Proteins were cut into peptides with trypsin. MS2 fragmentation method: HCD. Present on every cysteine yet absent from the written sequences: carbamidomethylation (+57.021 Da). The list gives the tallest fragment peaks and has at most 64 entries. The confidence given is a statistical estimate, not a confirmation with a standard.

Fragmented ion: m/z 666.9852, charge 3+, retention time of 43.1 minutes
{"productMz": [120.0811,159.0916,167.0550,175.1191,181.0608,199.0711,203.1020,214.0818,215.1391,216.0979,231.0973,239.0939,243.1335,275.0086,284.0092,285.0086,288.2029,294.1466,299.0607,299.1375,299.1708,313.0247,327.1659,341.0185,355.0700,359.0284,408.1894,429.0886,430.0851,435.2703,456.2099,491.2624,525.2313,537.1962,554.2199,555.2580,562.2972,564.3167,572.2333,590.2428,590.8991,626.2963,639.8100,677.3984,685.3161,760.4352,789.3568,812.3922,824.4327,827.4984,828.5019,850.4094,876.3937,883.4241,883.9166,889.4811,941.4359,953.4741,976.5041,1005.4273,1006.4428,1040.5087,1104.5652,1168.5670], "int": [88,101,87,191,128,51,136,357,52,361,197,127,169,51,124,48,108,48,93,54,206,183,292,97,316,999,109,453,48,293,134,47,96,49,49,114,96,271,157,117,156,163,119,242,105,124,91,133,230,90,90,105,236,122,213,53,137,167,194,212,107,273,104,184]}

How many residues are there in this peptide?
17 residues in total.

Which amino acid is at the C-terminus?
R = arginine.

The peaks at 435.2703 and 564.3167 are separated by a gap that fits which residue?
gap=129.0464; residue=glutamate (E); residue mass=129.0426

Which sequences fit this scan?
SQTEGSIQQSEM(ox)LEFLR - confident, 99%

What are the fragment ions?
216.0979 b2+, 435.2703 y3+, 1040.5087 y8+, 564.3167 y4+, 677.3984 y5+, 824.4327 y6+, 883.9166 y15-NH3++, 976.5041 y8-CH4SO+, 175.1191 y1+, 1168.5670 y9+, 953.4741 y7+, 572.2333 b6-H2O+, 941.4359 b9-H2O+, 760.4352 y6-CH4SO+, 883.4241 y15-H2O++, 639.8100 y10-H2O++, 590.2428 b6+, 288.2029 y2+, 685.3161 b7-H2O+, 1104.5652 y9-CH4SO+, 120.0811 imm(F), 299.1375 b3-H2O+, 889.4811 y7-CH4SO+, 199.0711 b2-NH3+

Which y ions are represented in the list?
y1, y2, y3, y4, y5, y6, y7, y8 and y9.